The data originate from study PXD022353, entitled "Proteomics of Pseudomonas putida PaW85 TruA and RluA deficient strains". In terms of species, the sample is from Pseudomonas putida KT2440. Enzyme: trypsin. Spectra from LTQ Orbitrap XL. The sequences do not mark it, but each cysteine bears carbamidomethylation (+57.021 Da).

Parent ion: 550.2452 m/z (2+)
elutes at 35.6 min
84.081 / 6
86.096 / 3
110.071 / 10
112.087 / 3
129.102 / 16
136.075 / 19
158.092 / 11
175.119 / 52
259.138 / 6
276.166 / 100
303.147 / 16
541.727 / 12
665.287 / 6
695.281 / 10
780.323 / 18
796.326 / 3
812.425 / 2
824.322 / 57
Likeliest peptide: YRDMEETR
Est. probability: 99%
Modifications: none
Chemical formula: C44H70N14O17S
Mass error: -0.5 ppm
Intensity explained: 89%
Backbone bonds with an ion: 5 of 7
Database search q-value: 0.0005
Protein match: Thiazole synthase (thiG, Q88CS6)
Protein positions: 28-35
Precursor neutral mass: 1098.476 Da
Fragment ions:
y2: 276.166
b6: 824.322
y1: 175.119
Imm-Y: 136.075
y6: 780.323
b2-NH3: 303.147
p-NH3++: 541.727
y1-NH3: 158.092
b5: 695.281
y5: 665.287
y2-NH3: 259.138
a6: 796.326
Imm-R-NH3: 112.087